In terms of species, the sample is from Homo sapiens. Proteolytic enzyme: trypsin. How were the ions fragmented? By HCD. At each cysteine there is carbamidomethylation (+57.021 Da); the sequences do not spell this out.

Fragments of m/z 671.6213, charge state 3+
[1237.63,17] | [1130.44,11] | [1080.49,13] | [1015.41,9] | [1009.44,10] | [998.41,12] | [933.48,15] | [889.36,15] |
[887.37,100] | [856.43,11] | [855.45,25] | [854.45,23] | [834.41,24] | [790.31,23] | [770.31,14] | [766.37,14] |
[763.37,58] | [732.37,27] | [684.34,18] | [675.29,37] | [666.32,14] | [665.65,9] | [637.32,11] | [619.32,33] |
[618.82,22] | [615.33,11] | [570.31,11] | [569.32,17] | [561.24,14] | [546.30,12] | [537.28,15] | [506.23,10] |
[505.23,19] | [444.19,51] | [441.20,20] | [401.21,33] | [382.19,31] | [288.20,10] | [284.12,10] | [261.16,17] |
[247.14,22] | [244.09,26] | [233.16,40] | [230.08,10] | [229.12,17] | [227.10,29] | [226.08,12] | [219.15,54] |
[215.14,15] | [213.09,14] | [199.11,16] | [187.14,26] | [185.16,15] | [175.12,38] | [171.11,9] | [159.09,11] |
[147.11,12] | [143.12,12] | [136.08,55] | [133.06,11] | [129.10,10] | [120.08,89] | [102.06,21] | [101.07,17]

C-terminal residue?
It is arginine (R).

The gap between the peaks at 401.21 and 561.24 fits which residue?
Between the peaks lies a gap of 160.03, matching cysteine (C) with carbamidomethylation, for which the residue mass is 160.03.

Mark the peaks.
175.12 → y1+ +R
401.21 → y3+ +PE
561.24 → y4+ +C
675.29 → y5+ +N
790.31 → y6+ +D
887.37 → y7+ +P
444.19 → y7++
1015.41 → y8+ +Q
1130.44 → y9+ +D
247.14 → b2+ +FV
770.31 → b7+
998.41 → b9+ +LD
219.15 → a2+
230.08 → internal DGG
101.07 → immonium Q
102.06 → immonium E
120.08 → immonium F
136.08 → immonium Y

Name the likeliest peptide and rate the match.
FVMDGGYLDQPDNCPER [0.99]

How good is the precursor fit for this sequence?
Theoretical m/z = 671.6207, thus error = +0.8 ppm.

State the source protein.
Insulin receptor (INSR, P06213), residues 1248 to 1264.